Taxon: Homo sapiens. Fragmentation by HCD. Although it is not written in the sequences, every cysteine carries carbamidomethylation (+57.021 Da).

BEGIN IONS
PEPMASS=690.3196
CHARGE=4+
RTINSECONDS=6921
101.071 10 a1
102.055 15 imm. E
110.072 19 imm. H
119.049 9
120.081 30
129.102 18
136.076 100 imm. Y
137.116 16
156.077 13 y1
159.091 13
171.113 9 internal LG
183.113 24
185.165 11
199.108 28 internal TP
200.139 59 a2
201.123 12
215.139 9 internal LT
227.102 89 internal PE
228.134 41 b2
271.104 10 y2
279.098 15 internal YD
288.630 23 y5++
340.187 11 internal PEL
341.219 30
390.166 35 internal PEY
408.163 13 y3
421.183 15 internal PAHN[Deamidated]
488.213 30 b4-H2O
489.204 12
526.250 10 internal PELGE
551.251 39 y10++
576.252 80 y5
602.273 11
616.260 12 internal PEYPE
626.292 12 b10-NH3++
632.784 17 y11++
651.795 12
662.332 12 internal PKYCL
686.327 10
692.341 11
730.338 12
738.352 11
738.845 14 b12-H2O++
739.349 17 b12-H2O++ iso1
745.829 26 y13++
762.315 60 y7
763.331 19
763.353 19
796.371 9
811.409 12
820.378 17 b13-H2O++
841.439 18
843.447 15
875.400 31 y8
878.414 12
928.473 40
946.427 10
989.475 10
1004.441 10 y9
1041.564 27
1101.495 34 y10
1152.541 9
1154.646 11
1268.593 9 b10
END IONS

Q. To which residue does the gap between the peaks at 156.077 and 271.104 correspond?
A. Gap of 115.027 observed, consistent with residue mass 115.027 for asparagine (N) with deamidation.

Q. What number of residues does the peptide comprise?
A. 23 amino acid residues.

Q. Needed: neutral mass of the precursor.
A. Neutral mass: 2757.249 Da; formula: (m/z − 1.00728) × 4.

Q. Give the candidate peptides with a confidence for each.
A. QVYDPKYCLTPEYPELGEPAHN[Deamidated]H (high)

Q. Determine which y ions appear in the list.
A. y1, y2, y3, y5, y7, y8, y9, y10, y11 and y13.

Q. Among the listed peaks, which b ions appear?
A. b2 and b10.

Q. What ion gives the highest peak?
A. Identity of m/z 136.076: imm. Y - the immonium ion of tyrosine.